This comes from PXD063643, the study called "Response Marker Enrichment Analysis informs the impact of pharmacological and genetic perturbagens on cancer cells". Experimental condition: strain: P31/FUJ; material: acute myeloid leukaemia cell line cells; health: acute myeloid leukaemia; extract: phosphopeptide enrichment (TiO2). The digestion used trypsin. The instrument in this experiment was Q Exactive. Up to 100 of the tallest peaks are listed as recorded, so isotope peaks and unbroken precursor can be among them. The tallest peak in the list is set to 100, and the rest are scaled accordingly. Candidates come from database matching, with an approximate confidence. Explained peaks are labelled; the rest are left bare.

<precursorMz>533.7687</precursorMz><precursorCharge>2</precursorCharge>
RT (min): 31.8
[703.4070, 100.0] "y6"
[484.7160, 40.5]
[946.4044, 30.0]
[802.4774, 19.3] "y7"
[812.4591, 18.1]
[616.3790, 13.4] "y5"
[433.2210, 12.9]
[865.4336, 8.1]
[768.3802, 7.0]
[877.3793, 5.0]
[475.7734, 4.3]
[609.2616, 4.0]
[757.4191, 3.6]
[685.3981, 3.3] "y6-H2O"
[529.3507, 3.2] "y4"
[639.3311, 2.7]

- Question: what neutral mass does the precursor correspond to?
  Taking the proton mass 1.00728 off the m/z and then multiplying by 2 gives 1065.523 Da.

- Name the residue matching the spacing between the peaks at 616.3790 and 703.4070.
  Here the gap is 87.0280, a match for serine (S) with its residue mass of 87.0320.

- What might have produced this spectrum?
  S(+79.97)PVSSLQIR (confidence 0.99)

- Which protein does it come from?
  Protein AF-10 (MLLT10, P55197), residues 689 to 697.

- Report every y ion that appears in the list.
  y4, y5, y6 and y7.

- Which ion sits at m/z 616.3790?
  The signal at m/z 616.3790 is annotated y5: the last 5 residues (SLQIR), charge 1+.